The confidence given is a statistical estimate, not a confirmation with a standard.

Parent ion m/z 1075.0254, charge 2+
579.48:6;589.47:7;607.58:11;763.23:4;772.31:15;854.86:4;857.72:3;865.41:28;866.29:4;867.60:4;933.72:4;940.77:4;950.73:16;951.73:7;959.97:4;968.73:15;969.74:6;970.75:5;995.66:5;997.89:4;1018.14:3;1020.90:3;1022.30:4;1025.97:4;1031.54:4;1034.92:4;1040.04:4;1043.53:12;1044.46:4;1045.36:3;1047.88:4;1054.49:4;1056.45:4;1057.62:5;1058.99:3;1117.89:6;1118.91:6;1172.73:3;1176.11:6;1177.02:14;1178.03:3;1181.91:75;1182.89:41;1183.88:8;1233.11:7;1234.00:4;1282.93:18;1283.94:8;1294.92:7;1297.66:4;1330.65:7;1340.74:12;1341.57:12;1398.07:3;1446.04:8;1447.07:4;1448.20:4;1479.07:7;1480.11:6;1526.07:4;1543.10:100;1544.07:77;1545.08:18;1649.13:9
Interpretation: LGSYWPYTPSSQM[Oxidation]LYALR
Estimated confidence: 0.90
Mods: oxidation on M13
Chemical formula: C100H145N23O28S
Backbone bonds with an ion: 6 of 17
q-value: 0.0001
Protein's organism: Selaginella moellendorffii
Observed mass: 2148.036 Da
Order not shown by the fragments: L1-Y4, P9-S10, S11-R18
Fragment ions:
- 579.48: a5
- 589.47: b5-18
- 607.58: b5
- 772.31: y13(2+)
- 865.41: y14(2+)
- 867.60: b7
- 940.77: a8
- 950.73: b8-18
- 968.73: b8
- 969.74: b8 isotope
- 997.89: y8
- 1047.88: b9-18
- 1181.91: y10
- 1182.89: y10 isotope
- 1282.93: y11
- 1283.94: y11 isotope
- 1446.04: y12
- 1447.07: y12 isotope
- 1526.07: y13-17
- 1543.10: y13
- 1544.07: y13 isotope

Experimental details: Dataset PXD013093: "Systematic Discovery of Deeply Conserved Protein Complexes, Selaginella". Origin (species): Selaginella moellendorffii. The sample: run type: fraction series; material: green tissue; extract: native protein extract, size exclusion chromatography; fraction: SEC fraction 26. Protease: trypsin. Acquisition was done on Orbitrap Fusion Lumos. Fragment tolerance: 0.5 m/z.